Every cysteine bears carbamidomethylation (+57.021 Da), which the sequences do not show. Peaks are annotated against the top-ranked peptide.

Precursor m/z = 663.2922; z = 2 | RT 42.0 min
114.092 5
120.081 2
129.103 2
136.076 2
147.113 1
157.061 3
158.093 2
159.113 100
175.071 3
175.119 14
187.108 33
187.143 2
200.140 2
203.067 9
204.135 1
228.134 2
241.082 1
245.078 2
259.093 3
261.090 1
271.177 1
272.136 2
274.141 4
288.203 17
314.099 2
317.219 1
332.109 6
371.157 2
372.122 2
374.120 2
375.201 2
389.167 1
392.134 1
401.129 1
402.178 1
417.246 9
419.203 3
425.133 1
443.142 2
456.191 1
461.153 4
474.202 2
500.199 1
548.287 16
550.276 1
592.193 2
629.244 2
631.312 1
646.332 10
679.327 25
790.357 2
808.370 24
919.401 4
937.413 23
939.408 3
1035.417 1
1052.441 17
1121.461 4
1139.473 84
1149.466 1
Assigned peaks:
ion	m/z
y(1) +R	175.119
y(2) +L	288.203
y(3) +E	417.246
y(4) +M	548.287
y(5) +M	679.327
y(6) +E	808.370
y(7) +E	937.413
y(8) +D	1052.441
y(9) +S	1139.473
b(2) +SV	187.108
b(3) +S	274.141
b(4) +D	389.167
y(1)-NH3	158.093
y(2)-NH3	271.177
y(6)-H2O	790.357
y(7)-H2O	919.401
y(8)-NH3	1035.417
y(9)-H2O	1121.461
b(4)-H2O	371.157
b(5)-H2O	500.199
b(6)-H2O	629.244
a(2)	159.113
int SD-CO	175.071
int SD	203.067
int EE-H2O	241.082
int DE	245.078
int EE	259.093
int EM	261.090
int SDE-H2O	314.099
int SDE	332.109
int DEE	374.120
int EMM	392.134
int SDEE	461.153
Proposed sequence: SVSDEEMMELR (0.99)
Modifications: none
Elemental formula: C52H88N14O22S2
Precursor mass error: +4.5 ppm
Explained intensity: 88%
Bonds covered: 9 of 10
Observed mass: 1324.570 Da

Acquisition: Material from Homo sapiens was analysed. Which fragmentation method? HCD.